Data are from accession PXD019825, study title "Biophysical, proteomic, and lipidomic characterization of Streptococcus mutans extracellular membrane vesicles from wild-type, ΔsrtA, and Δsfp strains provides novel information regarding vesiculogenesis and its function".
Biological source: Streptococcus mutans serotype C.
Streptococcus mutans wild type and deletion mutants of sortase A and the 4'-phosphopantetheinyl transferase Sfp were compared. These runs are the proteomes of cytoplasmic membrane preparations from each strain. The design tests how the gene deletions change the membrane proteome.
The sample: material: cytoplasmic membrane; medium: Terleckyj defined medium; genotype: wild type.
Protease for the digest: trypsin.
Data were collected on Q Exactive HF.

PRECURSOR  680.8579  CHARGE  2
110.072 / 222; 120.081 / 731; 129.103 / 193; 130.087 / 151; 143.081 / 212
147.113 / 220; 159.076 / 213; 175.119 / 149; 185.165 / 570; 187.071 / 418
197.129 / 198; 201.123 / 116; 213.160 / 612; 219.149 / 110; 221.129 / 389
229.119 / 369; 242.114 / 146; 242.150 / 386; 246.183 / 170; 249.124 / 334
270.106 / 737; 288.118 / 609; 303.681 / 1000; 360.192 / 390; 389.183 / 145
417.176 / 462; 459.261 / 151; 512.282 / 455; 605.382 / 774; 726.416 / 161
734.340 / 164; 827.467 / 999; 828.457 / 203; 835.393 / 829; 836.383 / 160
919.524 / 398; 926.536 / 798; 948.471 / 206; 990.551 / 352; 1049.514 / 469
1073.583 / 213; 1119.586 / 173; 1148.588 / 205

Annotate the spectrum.
y(1) +K 147.11 | y(2) +V 246.18 | y(4) +HE 512.28 | y(6) +TI 726.42 | y(7) +T 827.47 | y(8) +V 926.54 | b(2) +DA 187.07 | b(3) +T 288.12 | y(1)-H2O 129.10 | y(1)-NH3 130.09 | b(3)-H2O 270.11 | b(4)-H2O 417.18 | a(2) 159.08 | int VT 201.12 | int TF-CO 221.13 | int EV 229.12 | int TF 249.12 | immonium H 110.07 | immonium F 120.08

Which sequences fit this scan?
DATFVTTIHEVK (0.99)